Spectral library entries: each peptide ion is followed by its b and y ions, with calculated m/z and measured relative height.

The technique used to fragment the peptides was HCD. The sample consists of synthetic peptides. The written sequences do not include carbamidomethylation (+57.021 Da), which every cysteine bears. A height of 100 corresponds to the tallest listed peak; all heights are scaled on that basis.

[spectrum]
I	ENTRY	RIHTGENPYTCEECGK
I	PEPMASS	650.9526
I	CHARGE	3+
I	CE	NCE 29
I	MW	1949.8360
404.707 [100] (b7²⁺)
883.328 [93] (y7)
808.406 [84] (b7)
453.233 [51] (b8²⁺)
572.226 [51] (y9²⁺)
782.281 [37] (y6)
1143.445 [31] (y9)
694.363 [21] (b6)
1046.392 [20] (y8)
364.165 [17] (y3)
347.685 [16] (b6²⁺)
622.250 [16] (y5)
407.251 [15] (b3)
493.208 [12] (y4)
204.134 [9] (y2)
534.765 [9] (b9²⁺)
283.164 [6] (b5²⁺)
585.289 [6] (b10²⁺)
629.247 [6] (y10²⁺)
147.113 [5] (y1)
442.168 [5] (y7²⁺)
270.192 [4] (b2)
1068.522 [4] (b9)
254.653 [3] (b4²⁺)
508.299 [3] (b4)
565.320 [3] (b5)
794.346 [3] (b13²⁺)
1169.570 [3] (b10)
1257.487 [3] (y10)
391.644 [2] (y6²⁺)
665.304 [2] (b11²⁺)
874.362 [2] (b14²⁺)

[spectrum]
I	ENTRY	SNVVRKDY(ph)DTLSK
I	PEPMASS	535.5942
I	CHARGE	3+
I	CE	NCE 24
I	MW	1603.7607
702.350 [100] (y11²⁺)
652.816 [86] (y10²⁺)
202.082 [42] (b2)
579.253 [19] (b9²⁺)
603.282 [18] (y9²⁺)
759.372 [16] (y12²⁺)
301.151 [14] (b3)
729.835 [11] (b12²⁺)
147.113 [9] (y1)
234.145 [9] (y2)
400.219 [9] (b4)
448.277 [9] (y4)
686.319 [9] (b11²⁺)
629.777 [5] (b10²⁺)
525.231 [4] (y8²⁺)
563.304 [4] (y5)
806.333 [4] (y6)
921.360 [4] (y7)
461.184 [1] (y7²⁺)
1049.455 [1] (y8)

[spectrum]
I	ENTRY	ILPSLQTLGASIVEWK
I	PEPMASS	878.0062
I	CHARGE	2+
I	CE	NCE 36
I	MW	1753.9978
333.192 [100] (y2)
889.478 [91] (y8)
1103.609 [54] (y10)
561.303 [50] (y4)
462.235 [43] (y3)
1002.562 [37] (y9)
761.419 [29] (y6)
147.113 [28] (y1)
227.175 [26] (b2)
1231.668 [21] (y11)
832.456 [15] (y7)
674.387 [13] (y5)
411.260 [11] (b4)
1431.784 [11] (y13)
1344.752 [8] (y12)
1528.837 [8] (y14)
764.922 [2] (y14²⁺)

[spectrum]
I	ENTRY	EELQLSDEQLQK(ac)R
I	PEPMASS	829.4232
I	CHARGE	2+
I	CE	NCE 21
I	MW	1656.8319
1045.527 [100] (y8)
1158.611 [55] (y9)
700.381 [37] (y11²⁺)
473.283 [32] (y3)
958.495 [31] (y7)
613.319 [27] (b5)
345.224 [23] (y2)
643.839 [21] (y10²⁺)
500.235 [20] (b4)
586.367 [20] (y4)
843.468 [16] (y6)
175.119 [15] (y1)
714.426 [14] (y5)
1286.670 [14] (y10)
259.092 [12] (b2)
372.177 [12] (b3)
1185.563 [11] (b10)
1072.479 [7] (b9)
944.421 [6] (b8)
1313.622 [6] (b11)
1483.728 [6] (b12)
815.378 [5] (b7)
1399.754 [3] (y11)
579.809 [1] (y9²⁺)
764.902 [1] (y12²⁺)

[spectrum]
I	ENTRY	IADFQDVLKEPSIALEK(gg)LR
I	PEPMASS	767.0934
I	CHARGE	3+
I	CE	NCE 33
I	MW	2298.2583
1140.674 [100] (y9)
843.505 [76] (y6)
659.383 [58] (y4)
772.468 [53] (y5)
300.155 [39] (b3)
185.128 [36] (b2)
1269.716 [30] (y10)
1093.594 [28] (y18²⁺)
1058.076 [26] (y17²⁺)
175.119 [20] (y1)
862.999 [19] (y14²⁺)
1043.621 [19] (y8)
530.341 [18] (y3)
570.840 [18] (y9²⁺)
1159.599 [16] (b10)
1000.562 [15] (y16²⁺)
288.203 [13] (y2)
789.378 [13] (b7)
956.589 [13] (y7)
699.409 [11] (y11²⁺)
927.028 [9] (y15²⁺)
1397.811 [9] (y11)
1510.895 [9] (y12)
755.951 [8] (y12²⁺)
1343.684 [8] (b12)
1006.539 [7] (b17²⁺)
386.737 [6] (y5²⁺)
690.309 [4] (b6)

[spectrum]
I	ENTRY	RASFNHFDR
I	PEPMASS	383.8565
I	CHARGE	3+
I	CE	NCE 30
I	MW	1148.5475
437.214 [100] (y3)
576.289 [67] (b5)
175.119 [61] (y1)
287.640 [40] (y4²⁺)
462.246 [32] (b4)
290.146 [29] (y2)
574.273 [20] (y4)
315.178 [19] (b3)
357.178 [8] (b6²⁺)
158.092 [7] (b3²⁺)
228.146 [4] (b2)
488.225 [4] (b8²⁺)
688.316 [4] (y5)
344.662 [3] (y5²⁺)
497.230 [3] (y8²⁺)
713.348 [3] (b6)
461.712 [2] (y7²⁺)
219.111 [1] (y3²⁺)
288.648 [1] (b5²⁺)